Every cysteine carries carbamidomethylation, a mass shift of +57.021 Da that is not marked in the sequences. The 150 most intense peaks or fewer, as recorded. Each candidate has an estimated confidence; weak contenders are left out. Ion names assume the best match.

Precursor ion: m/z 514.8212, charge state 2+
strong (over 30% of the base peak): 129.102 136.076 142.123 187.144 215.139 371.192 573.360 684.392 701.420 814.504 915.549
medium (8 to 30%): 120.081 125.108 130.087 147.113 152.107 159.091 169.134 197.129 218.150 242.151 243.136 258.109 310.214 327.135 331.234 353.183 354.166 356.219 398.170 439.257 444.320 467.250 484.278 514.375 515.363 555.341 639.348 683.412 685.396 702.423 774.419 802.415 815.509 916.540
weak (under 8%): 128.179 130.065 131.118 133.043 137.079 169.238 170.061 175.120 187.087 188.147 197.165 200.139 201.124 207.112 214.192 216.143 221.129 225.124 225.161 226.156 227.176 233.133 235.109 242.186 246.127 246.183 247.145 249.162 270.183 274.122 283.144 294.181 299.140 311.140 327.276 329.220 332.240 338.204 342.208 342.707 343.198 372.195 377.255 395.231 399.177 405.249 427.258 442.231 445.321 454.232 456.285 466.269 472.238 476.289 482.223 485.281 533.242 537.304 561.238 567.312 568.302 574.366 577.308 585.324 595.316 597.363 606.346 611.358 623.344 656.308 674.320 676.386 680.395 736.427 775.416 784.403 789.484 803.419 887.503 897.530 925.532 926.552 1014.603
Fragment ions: {"147.113": "y1 +K", "218.150": "y2 +A", "331.234": "y3 +L", "444.320": "y4 +L", "573.360": "y5 +E", "701.420": "y6 +Q", "814.504": "y7 +I", "915.549": "y8 +T", "215.139": "b2 +LT", "456.285": "b4 +IQ", "585.324": "b5 +E", "129.102": "y1-H2O", "130.087": "y1-NH3", "200.139": "y2-H2O", "201.124": "y2-NH3", "683.412": "y6-H2O", "684.392": "y6-NH3", "342.208": "y6-H2O++", "197.129": "b2-H2O", "310.214": "b3-H2O", "439.257": "b4-NH3", "567.312": "b5-H2O", "568.302": "b5-NH3", "680.395": "b6-H2O", "187.144": "a2", "225.124": "int(EL-H2O)", "227.176": "int(LL)", "242.151": "int(IQ)", "243.136": "int(EL)", "258.109": "int(QE)", "343.198": "int(TIQ)", "353.183": "int(IQE-H2O)", "356.219": "int(ELL)", "371.192": "int(IQE)", "427.258": "int(ELLA)", "472.238": "int(TIQE)", "484.278": "int(IQEL)", "188.147": "a2 M+1", "216.143": "b2 M+1", "332.240": "y3 M+1", "342.707": "y6-H2O++ M+1", "372.195": "int(IQE) M+1", "445.321": "y4 M+1", "485.281": "int(IQEL) M+1", "574.366": "y5 M+1", "685.396": "y6-NH3 M+1", "702.423": "y6 M+1", "815.509": "y7 M+1"}
Peptide candidates:
- LTIQELLAK: 0.99
Modifications: none
Molecular formula: C47H85N11O14
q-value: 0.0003
Species: Homo sapiens
Measured neutral mass: 1027.628 Da
Termini: one end was not made by the enzyme

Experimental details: Origin (species): Homo sapiens. Serum proteomes were profiled longitudinally in mother-infant dyads with HLA-conferred type 1 diabetes susceptibility, where infants were weaned to extensively hydrolyzed or regular infant formula. Maternal samples were taken in pregnancy, at delivery and postpartum, and infant samples from cord blood onward, to study feeding effects, dyad correlations and perinatal and age-related changes. Sample details: material: serum; clinical group: HLA-conferred type 1 diabetes risk. Protease: trypsin. The mass spectrometer used was Q Exactive HF, with HCD as the fragmentation method.